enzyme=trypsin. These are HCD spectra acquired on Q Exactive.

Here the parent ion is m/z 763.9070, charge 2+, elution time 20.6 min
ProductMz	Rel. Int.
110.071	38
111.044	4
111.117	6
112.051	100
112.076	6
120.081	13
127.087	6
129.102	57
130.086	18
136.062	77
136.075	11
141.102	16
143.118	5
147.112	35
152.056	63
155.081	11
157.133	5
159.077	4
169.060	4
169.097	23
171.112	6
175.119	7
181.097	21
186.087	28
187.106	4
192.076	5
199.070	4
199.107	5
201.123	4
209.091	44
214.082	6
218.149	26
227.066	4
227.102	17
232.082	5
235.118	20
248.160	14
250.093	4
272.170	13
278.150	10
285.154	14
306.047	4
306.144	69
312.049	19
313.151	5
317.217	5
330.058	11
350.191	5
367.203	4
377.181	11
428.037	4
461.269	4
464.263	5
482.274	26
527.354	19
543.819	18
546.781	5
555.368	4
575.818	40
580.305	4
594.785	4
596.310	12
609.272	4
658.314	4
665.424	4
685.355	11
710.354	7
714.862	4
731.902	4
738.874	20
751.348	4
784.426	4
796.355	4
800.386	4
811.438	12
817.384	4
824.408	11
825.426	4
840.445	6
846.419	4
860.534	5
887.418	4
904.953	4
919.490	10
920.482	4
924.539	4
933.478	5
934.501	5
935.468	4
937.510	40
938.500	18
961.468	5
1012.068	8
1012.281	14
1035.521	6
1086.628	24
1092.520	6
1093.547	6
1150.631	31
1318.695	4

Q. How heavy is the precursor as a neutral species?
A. The neutral mass is 1525.799 Da, from (m/z − 1.00728) × 2.

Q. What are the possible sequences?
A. (pyro)-QPPAPEIM(ox)HPLVAK - 99%

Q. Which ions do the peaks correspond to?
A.
110.071: H immonium
129.102: y1-H2O
130.086: y1-NH3
147.112: y1
181.097: a2
201.123: y2-NH3
209.091: b2
218.149: y2
278.150: a3
306.144: b3
317.217: y3
377.181: b4
527.354: y5
543.819: y10-CH4SO^2+
575.818: y10^2+
731.902: precursor-CH4SO^2+
811.438: y7
860.534: y8-CH4SO
924.539: y8
1086.628: y10-CH4SO
1150.631: y10

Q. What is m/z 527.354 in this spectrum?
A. The ion y5 accounts for m/z 527.354: the last 5 residues (PLVAK), charge 1+.

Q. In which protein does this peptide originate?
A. Pyruvate, phosphate dikinase (CCNA_01538, A0A0H3C7L8), residues 717 to 730.